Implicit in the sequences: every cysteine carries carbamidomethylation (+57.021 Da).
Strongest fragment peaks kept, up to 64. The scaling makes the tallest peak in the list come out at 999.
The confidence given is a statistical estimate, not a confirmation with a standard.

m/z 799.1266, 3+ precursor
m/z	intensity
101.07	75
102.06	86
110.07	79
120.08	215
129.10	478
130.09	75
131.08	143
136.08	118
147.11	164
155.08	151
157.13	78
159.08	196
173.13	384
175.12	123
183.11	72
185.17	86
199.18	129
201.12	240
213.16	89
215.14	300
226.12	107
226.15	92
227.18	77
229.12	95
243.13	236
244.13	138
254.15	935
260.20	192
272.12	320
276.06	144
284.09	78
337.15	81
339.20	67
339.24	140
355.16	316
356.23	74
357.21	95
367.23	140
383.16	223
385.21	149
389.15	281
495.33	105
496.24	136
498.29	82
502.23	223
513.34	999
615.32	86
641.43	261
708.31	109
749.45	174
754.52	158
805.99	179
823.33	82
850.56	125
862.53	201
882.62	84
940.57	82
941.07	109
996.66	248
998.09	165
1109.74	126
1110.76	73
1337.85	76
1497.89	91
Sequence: ASLEN(deam)GVLLCDLINKLKPGVIK
Confidence in the match: 0.99
Mods: deamidation on N5 | Chemical formula: C107H187N27O32S | Calculated monoisotopic mass: 2394.3556 Da | Error: +1.0 ppm | Cleavages seen: 14 of 21 | Species: Homo sapiens | Residues the ladder does not order: A1-S2, L3-E4, G6-V7, D11-L12, N14-K15, P18-V20
Assigned peaks:
102.06 → imm E
129.10 → y1-H2O
130.09 → y1-NH3
131.08 → a2
147.11 → y1
155.08 → internal PG
159.08 → b2
173.13 → internal SL-CO
183.11 → internal SL-H2O
185.17 → internal VL-CO
199.18 → internal LL-CO
201.12 → internal SL
213.16 → internal VL
215.14 → internal LE-CO
226.15 → internal KP
227.18 → internal LL
229.12 → internal DL
243.13 → internal LE
254.15 → b3-H2O
260.20 → y2
272.12 → internal N(deam)GV
276.06 → internal CD
339.24 → internal LKP
356.23 → internal INK
367.23 → internal PGVI
389.15 → internal LCD
502.23 → internal LLCD
513.34 → y5
641.43 → y6
749.45 → y13++
754.52 → y7
805.99 → y14++
862.53 → y15++
940.57 → y17++
941.07 → y17++ M+1
996.66 → y9
998.09 → y18++
1109.74 → y10
1337.85 → y12
1497.89 → y13

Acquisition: The sample was prepared from Homo sapiens. Sample details: material: primary fibroblasts; treatment: untreated control; extract: nuclear protein fraction; method: LC-MS/MS Q Exactive, data-dependent, label-free. Cleaved with trypsin. Tandem mass spectra were obtained by HCD.